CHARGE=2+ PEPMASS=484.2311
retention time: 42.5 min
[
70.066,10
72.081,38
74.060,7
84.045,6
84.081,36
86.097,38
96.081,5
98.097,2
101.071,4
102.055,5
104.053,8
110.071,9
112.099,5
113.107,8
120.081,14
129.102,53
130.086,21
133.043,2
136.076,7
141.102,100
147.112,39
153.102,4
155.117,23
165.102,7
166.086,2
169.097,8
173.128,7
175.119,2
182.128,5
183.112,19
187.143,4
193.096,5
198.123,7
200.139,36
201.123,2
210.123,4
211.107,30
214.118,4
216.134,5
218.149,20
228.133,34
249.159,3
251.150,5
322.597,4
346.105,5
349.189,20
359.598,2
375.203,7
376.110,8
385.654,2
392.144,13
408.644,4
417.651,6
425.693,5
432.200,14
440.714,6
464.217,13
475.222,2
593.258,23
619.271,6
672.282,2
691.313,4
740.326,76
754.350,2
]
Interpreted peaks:
y1 147.112
y2 218.149
y3 349.189
y4 464.217
y5 593.258
y6 740.326
b2 228.133
b3 375.203
b5 619.271
y1-18 129.102
y1-17 130.086
y2-17 201.123
b2-18 210.123
b2-17 211.107
a2 200.139
p-18^2 475.222
internal FED 392.144
imm E-18 84.045
imm K-17 84.081
imm E 102.055
imm M 104.053
imm F 120.081
Match: [Acetyl]-GKFEDMAK - 99%
Modifications: acetylation on the N-terminus | Chemical formula: C42H66N10O14S | Error: -0.4 ppm | Matched intensity: 53% | Cleavages seen: 6 of 7 | Observed mass: 966.448 Da | Stretches of unproven order: G1-K2

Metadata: In terms of species, the sample is from Homo sapiens. Digested with trypsin. Ions fragmented via HCD.